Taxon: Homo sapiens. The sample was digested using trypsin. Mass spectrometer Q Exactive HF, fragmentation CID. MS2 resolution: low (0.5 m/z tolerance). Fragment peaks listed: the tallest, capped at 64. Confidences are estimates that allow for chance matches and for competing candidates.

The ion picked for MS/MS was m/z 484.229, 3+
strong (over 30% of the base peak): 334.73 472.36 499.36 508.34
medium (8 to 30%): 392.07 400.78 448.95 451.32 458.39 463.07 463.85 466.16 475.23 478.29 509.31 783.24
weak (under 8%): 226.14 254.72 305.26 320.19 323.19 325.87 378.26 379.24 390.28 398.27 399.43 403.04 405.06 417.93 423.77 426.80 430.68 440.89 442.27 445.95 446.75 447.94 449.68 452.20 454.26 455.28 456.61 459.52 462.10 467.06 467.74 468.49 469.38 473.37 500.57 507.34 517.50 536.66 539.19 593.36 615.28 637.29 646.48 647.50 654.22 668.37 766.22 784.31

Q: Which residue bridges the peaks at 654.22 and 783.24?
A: Gap of 129.02 observed, consistent with residue mass 129.04 for glutamate (E).

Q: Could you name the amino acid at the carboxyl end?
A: Lysine (K)

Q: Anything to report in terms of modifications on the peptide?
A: Yes, the peptide carries carbamidomethylation on C4, carbamidomethylation on C7 and a TMTpro tag on K9.

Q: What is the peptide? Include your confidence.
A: QHIC[Carbamidomethyl]DEC[Carbamidomethyl]GK[TMTpro] 99%

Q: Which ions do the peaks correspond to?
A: 451.32 -> y1 | 508.34 -> y2 | 668.37 -> y3 | 334.73 -> y3²⁺ | 539.19 -> b4 | 654.22 -> b5 | 783.24 -> b6 | 392.07 -> b6²⁺ | 472.36 -> b7²⁺ | 463.07 -> b7-H2O²⁺ | 478.29 -> parent-H2O³⁺ | 452.20 -> y1 13C | 509.31 -> y2 13C | 784.31 -> b6 13C